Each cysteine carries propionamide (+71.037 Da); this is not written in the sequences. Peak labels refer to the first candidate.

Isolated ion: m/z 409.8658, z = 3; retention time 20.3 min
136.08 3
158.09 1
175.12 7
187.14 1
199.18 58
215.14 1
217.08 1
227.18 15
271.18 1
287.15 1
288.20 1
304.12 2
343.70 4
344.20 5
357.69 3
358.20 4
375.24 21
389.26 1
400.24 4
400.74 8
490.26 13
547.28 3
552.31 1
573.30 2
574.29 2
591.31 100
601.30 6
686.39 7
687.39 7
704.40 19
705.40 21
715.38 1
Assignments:
Imm-Y	136.08
y1-NH3	158.09
y1	175.12
y5++	358.20
y3	389.26
y4	552.31
y5	715.38
Match: YHDPYYLTR, probability 0.90
Calculated mass: 1226.5720 Da; Error: +2.9 ppm; Explained intensity: 6%; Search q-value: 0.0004; Protein: 4Fe-4S dicluster domain-containing protein (SAMN02745219_00970, A0A1M6DMA9); Location: 111-119; Measured neutral mass: 1226.576 Da

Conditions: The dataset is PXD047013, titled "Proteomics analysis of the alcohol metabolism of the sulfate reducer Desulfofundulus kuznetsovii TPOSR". Sample: Desulfofundulus sp. TPOSR. Recorded for this sample: strain: TPOSR (DSM 110707); genome: GCF_011393055.1; material: cells; treatment: lactate (20 mM) as electron donor; time: mid-exponential phase. The proteins were cleaved with trypsin. How were the spectra acquired? On Orbitrap Exploris 480, using HCD.